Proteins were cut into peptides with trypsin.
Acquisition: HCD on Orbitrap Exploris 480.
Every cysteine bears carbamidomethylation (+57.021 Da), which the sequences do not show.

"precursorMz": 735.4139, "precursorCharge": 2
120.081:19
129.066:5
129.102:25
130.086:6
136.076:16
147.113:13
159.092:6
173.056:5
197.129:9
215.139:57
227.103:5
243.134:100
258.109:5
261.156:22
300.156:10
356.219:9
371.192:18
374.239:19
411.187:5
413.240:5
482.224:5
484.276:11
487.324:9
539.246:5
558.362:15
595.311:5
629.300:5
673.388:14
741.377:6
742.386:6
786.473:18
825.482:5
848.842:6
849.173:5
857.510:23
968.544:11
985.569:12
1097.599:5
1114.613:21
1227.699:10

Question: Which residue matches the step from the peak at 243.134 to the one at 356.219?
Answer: The observed gap, 113.085, agrees with the residue mass of leucine or isoleucine (L/I), 113.084.

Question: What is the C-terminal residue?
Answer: K, lysine.

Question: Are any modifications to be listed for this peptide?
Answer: Modifications to report: none.

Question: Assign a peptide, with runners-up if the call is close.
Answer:
  LEIEQALDAILNK | confident, 99%

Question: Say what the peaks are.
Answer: 129.102 [y1-H2O+] | 130.086 [y1-NH3+] | 147.113 [y1+] | 215.139 [a2+] | 243.134 [b2+] | 258.109 [int EQ] | 261.156 [y2+] | 300.156 [int ALD] | 356.219 [b3+] | 371.192 [int IEQ] | 374.239 [y3+] | 413.240 [int LDAI] | 487.324 [y4+] | 558.362 [y5+] | 595.311 [b5-H2O+] | 673.388 [y6+] | 786.473 [y7+] | 857.510 [y8+] | 968.544 [y9-NH3+] | 985.569 [y9+] | 1114.613 [y10+] | 1227.699 [y11+]

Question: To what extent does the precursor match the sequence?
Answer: Theoretical m/z = 735.4141, thus error = -0.3 ppm.